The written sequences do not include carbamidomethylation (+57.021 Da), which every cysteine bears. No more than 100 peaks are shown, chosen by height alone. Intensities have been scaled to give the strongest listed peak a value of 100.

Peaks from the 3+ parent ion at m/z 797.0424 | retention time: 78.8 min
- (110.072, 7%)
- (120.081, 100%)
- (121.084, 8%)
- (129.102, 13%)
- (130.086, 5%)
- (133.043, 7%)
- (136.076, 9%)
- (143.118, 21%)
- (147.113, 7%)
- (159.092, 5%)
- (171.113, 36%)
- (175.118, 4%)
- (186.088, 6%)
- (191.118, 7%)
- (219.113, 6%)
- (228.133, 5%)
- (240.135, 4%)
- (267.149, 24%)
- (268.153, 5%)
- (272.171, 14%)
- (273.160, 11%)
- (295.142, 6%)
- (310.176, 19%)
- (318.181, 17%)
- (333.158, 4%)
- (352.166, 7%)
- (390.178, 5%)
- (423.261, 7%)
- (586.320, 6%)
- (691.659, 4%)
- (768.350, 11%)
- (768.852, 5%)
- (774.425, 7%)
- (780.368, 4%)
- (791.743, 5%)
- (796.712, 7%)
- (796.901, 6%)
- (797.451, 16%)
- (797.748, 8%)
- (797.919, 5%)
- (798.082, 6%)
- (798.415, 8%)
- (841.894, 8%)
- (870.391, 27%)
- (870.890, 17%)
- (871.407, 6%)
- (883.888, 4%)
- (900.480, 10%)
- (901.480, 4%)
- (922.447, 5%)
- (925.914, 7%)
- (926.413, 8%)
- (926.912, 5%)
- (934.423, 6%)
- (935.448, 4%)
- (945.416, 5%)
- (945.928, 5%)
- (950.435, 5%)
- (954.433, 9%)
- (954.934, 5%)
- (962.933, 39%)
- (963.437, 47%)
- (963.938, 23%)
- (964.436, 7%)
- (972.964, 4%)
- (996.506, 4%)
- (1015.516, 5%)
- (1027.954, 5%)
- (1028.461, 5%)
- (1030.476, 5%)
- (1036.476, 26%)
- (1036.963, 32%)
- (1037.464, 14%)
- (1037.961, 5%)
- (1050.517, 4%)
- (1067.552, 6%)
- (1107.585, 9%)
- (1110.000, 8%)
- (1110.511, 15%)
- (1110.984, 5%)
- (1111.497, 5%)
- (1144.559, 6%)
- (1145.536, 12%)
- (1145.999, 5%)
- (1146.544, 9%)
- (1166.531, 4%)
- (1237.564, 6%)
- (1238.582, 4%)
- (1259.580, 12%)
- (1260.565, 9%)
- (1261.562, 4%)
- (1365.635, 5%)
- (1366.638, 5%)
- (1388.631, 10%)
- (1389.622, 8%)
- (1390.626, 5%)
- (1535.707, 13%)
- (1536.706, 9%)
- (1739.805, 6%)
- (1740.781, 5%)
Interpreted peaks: 147.11 [y1 +K]; 310.18 [y2 +Y]; 423.26 [y3 +I]; 586.32 [y4 +Y]; 900.48 [y7 +GKE]; 1015.52 [y8 +D]; 1144.56 [y9 +E]; 1259.58 [y10 +D]; 1388.63 [y11 +E]; 1535.71 [y12 +F]; 768.35 [y12(2+)]; 841.89 [y13(2+) +F]; 1739.81 [y14 +G]; 870.39 [y14(2+)]; 934.42 [y15(2+) +Q]; 962.93 [y16(2+) +G]; 1036.48 [y17(2+) +F]; 1110.00 [y18(2+) +F]; 1145.54 [y19(2+) +A]; 171.11 [b2 +VA]; 318.18 [b3 +F]; 129.10 [y1-18]; 130.09 [y1-17]; 925.91 [y15-17(2+)]; 954.43 [y16-17(2+)]; 1027.95 [y17-17(2+)]; 143.12 [a2]; 186.09 [GQ internal]; 191.12 [AF-28 internal]; 219.11 [AF internal]; 267.15 [FF-28 internal]; 295.14 [FF internal]; 333.16 [FGQ internal]; 352.17 [FFG internal]; 390.18 [FGQG internal]; 120.08 [F immonium]; 136.08 [Y immonium]; 121.08 [F immonium isotope]; 268.15 [FF-28 internal isotope]; 768.85 [y12(2+) isotope]; 870.89 [y14(2+) isotope]; 901.48 [y7 isotope]; 926.41 [y15-17(2+) isotope]; 926.91 [y15-17(2+) 2nd isotope]; 954.93 [y16-17(2+) isotope]; 963.44 [y16(2+) isotope]; 963.94 [y16(2+) 2nd isotope]; 964.44 [y16(2+) 3rd isotope]; 1028.46 [y17-17(2+) isotope]; 1110.51 [y18(2+) isotope]; 1536.71 [y12 isotope]
Shortlist:
1. VAFFGQGFFEDEDGKEYIYK (0.99)
Chemical formula: C114H153N23O34
Calculated mass: 2388.0950 Da
Share of listed intensity explained: 68%
Cleavages seen: 17 of 19
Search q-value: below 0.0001

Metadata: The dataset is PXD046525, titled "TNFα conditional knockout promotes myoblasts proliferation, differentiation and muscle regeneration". Origin (species): Mus musculus. The sample: material: primary myoblasts; genotype: floxed control (Tnf flox); time: 2 days differentiation; extract: nuclear protein fraction. Digestion of the proteins employed trypsin. Precursors were fragmented using HCD; instrument: Orbitrap Exploris 480.